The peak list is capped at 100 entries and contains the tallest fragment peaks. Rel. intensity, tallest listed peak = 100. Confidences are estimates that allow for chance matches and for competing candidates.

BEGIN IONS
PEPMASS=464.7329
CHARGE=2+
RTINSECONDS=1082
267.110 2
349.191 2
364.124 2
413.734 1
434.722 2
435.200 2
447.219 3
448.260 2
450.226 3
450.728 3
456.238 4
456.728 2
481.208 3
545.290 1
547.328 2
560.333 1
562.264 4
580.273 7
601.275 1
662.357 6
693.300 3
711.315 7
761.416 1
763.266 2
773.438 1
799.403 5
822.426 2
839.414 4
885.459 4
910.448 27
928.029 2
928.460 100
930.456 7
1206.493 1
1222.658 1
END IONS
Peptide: EHDVVMKA
Assignment confidence: high
Also possible: none in contention
Modifications: none | Mass error: +3.1 ppm | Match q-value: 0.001 | Protein match: Leydig cell tumor 10 kDa protein homolog (C19orf53, Q9UNZ5) | Protein positions: 62-69 | Species: Homo sapiens | Order taken from the database: E1-H2
Explained peaks: 267.11 (b2) | 349.19 (y3) | 364.12 (b3-H2O) | 448.26 (y4) | 481.21 (b4) | 547.33 (y5) | 562.26 (b5-H2O) | 580.27 (b5) | 662.36 (y6) | 693.30 (b6-H2O) | 711.32 (b6) | 839.41 (b7) | 928.46 (p)

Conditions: The material is from Homo sapiens. Experimental condition: material: pancreatic islets; clinical group: non-diabetic donor; treatment: none (untreated); extract: HLA class I-bound peptides (W6/32 immunoprecipitation). There was no protease digestion in this experiment. The mass spectrometer was timsTOF SCP.